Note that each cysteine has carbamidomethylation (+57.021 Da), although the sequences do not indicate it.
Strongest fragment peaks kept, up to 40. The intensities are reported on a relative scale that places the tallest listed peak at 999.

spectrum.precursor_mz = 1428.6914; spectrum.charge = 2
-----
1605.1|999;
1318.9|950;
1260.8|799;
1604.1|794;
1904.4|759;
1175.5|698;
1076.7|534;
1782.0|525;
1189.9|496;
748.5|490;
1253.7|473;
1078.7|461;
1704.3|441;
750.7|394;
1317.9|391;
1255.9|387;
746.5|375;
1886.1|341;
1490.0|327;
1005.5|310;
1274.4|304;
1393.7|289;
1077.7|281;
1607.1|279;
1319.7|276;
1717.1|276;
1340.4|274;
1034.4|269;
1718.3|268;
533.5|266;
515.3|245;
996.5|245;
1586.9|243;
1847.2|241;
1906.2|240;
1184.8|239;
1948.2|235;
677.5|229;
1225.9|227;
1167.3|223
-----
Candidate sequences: no peptide assigned
Neutral mass: 2855.368 Da

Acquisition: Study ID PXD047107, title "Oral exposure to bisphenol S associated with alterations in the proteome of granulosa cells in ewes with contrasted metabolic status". The sample is from Ovis aries. The proteins underwent trypsin digestion. Instrument used: LTQ Orbitrap Velos. Fragment masses are of low resolution, good to about 0.5 m/z.